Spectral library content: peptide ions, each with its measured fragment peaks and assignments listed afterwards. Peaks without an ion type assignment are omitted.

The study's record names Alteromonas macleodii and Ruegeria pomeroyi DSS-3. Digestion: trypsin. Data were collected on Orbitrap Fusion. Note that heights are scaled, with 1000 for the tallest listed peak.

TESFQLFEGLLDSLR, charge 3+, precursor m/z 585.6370
[158.092, 65] y1-NH3
[171.112, 54] GL internal
[173.128, 75] SL-CO internal
[175.119, 337] y1
[187.071, 70] EG internal
[201.123, 74] SL internal
[203.102, 252] a2
[207.112, 166] SF-CO internal
[213.087, 52] b2-H2O
[214.154, 50] QL-CO internal
[229.118, 29] LD internal
[231.097, 281] b2
[233.164, 50] LF-CO internal
[235.107, 138] SF internal
[242.149, 74] QL internal
[249.123, 105] FE-CO internal
[261.159, 61] LF internal
[271.176, 49] y2-NH3
[276.134, 138] FQ internal
[277.117, 214] FE internal
[288.202, 85] y2
[300.118, 108] b3-H2O
[300.154, 28] EGL internal
[318.129, 187] b3
[334.138, 99] FEG internal
[345.154, 28] SFQ-H2O internal
[358.209, 65] y3-NH3
[363.165, 220] SFQ internal
[375.234, 868] y3
[389.217, 51] FQL internal
[437.205, 30] a4
[447.183, 112] b4-H2O
[465.198, 95] b4
[472.249, 78] y4-H2O
[473.238, 80] y4-NH3
[476.250, 82] SFQL internal
[490.261, 1000] y4
[575.242, 128] b5-H2O
[593.255, 201] b5
[603.345, 966] y5
[688.331, 178] b6-H2O
[706.339, 236] b6
[716.432, 183] y6
[773.451, 963] y7
[884.480, 161] y8-H2O
[902.492, 610] y8
[1049.556, 175] y9
[1162.654, 27] y10
Probability: 0.99

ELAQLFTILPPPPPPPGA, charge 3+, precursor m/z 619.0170
[215.139, 239] a2
[243.134, 141] b2
[244.127, 727] y3
[292.165, 288] PPP internal
[296.161, 106] b3-H2O
[313.186, 174] LAQ internal
[341.181, 934] y4
[344.195, 104] LFT-H2O internal
[362.207, 74] LFT internal
[389.217, 480] QLF internal
[424.218, 284] b4-H2O
[438.233, 1000] y5
[442.228, 85] b4
[486.269, 174] PPPPP internal
[535.286, 617] y6
[537.301, 201] b5-H2O
[543.290, 102] PPPPPG internal
[555.320, 244] b5
[583.320, 144] PPPPPP internal
[632.339, 575] y7
[729.388, 70] y8
[785.413, 204] b7-H2O
[803.423, 106] b7
[826.439, 102] y9
[898.500, 96] b8-H2O
[916.509, 95] b8
Probability: 0.99

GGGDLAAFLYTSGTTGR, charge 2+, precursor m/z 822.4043
[157.133, 137] LA-CO internal
[158.092, 49] y1-NH3
[172.071, 113] b3
[175.119, 428] y1
[185.128, 169] LA internal
[230.077, 111] GGD internal
[249.159, 312] LY-CO internal
[277.154, 84] LY internal
[287.098, 524] b4
[372.187, 233] a5
[400.181, 158] b5
[443.224, 184] a6
[453.211, 111] b6-H2O
[471.220, 156] b6
[491.256, 146] y5
[514.263, 83] a7
[524.245, 124] b7-H2O
[542.257, 123] b7
[578.288, 255] y6
[679.337, 435] y7
[842.398, 938] y8
[955.481, 709] y9
[1102.549, 1000] y10
[1155.584, 50] y11-H2O
[1173.584, 937] y11
[1244.626, 671] y12
Probability: 0.99